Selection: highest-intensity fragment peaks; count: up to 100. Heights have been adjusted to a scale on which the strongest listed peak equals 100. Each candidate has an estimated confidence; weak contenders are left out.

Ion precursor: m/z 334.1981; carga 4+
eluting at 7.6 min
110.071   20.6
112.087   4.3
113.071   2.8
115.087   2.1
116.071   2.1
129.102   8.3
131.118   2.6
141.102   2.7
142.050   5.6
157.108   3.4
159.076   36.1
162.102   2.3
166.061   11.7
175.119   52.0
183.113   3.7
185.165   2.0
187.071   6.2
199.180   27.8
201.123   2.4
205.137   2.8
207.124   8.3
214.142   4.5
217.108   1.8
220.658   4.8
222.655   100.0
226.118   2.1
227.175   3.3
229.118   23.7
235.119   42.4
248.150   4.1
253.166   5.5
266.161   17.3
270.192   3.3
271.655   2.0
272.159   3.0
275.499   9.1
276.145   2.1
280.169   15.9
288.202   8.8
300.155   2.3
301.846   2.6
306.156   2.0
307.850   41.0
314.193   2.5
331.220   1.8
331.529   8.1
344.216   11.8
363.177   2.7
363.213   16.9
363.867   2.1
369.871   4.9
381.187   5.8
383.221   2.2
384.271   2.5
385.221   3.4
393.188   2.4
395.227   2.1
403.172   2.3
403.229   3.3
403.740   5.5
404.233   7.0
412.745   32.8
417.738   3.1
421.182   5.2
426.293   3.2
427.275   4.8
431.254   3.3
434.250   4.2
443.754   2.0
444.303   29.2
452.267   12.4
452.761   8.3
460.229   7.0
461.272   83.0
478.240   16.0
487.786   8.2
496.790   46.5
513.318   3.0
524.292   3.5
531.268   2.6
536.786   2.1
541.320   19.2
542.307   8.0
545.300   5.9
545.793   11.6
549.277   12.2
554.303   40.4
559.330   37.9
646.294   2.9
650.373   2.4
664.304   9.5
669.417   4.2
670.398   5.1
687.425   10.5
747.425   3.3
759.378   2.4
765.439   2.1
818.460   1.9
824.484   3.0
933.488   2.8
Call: ILDAPHKDLRR - 99%
Monoisotopic mass: 1332.7626 Da
Mass error: +0.5 ppm
Matched intensity: 85%
Cleavages seen: 9 of 10
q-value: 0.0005
Peak assignments:
* 222.66 = y3^2
* 461.27 = y7^2
* 175.12 = y1
* 496.79 = y8^2
* 235.12 = internal PH
* 307.85 = y7^3
* 554.30 = y9^2
* 559.33 = y4
* 159.08 = internal DA-28
* 412.75 = y6^2
* 444.30 = y3
* 199.18 = a2
* 229.12 = internal LD
* 110.07 = immonium H
* 541.32 = y4-18
* 266.16 = internal HK
* 363.21 = internal PHK
* 478.24 = internal PHKD
* 280.17 = y4^2
* 452.27 = y7-18^2
* 344.22 = y5^2
* 545.79 = y9-17^2
* 687.43 = y5
* 275.50 = y6^3
* 452.76 = y7-17^2
* 207.12 = internal PH-28
* 487.79 = y8-18^2
* 331.53 = y8^3
* 542.31 = y4-17
* 404.23 = y6-17^2
* 187.07 = internal DA
* 545.30 = y9-18^2
* 381.19 = internal HKD
* 403.74 = y6-18^2
* 421.18 = internal DAPH
* 670.40 = y5-17
* 369.87 = y9^3
* 427.28 = y3-17
* 214.14 = y3-17^2
* 112.09 = immonium R-17
* 669.42 = y5-18
* 434.25 = internal APHK
* 157.11 = y1-18
* 385.22 = internal DLR
* 270.19 = internal LR
* 747.43 = internal PHKDLR
* 227.18 = b2
* 426.29 = y3-18
* 824.48 = y6
* 314.19 = y2-17
* 201.12 = internal LD-28
* 300.16 = internal LDA
* 395.23 = b4-18
* 271.66 = y4-17^2
* 306.16 = internal APH
* 331.22 = y2

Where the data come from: Experimental condition: organism: Homo sapiens; material: ancient dental calculus; protein fraction: insoluble (GuHCl). Proteolysis: trypsin.